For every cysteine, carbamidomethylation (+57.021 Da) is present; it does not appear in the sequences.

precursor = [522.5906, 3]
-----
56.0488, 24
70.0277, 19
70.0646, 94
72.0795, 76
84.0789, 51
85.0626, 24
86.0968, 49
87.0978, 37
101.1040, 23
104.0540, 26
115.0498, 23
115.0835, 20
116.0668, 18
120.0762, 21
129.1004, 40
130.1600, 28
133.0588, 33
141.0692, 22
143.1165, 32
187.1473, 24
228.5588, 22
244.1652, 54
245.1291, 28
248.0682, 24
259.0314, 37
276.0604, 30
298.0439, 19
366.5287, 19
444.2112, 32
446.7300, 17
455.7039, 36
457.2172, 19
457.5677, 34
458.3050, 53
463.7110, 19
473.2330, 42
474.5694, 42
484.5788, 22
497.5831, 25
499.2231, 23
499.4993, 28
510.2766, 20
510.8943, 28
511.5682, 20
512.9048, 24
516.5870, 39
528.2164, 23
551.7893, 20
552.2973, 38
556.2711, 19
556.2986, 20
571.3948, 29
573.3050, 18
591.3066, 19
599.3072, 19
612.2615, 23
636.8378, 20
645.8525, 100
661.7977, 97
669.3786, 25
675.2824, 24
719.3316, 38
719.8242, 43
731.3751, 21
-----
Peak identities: no assignments
Suggested sequence: none found

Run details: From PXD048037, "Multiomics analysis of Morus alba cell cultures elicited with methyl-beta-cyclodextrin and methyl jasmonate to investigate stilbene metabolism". Sample from Morus alba. Recorded for this sample: material: suspension culture cells; extract: total protein, phenol extraction, tryptic digest; treatment: control (unelicited); time: 72 h. Cleavage enzyme: trypsin. The fragmentation method was CID, and the measurements were made on 6550 iFunnel Q-TOF LC/MS.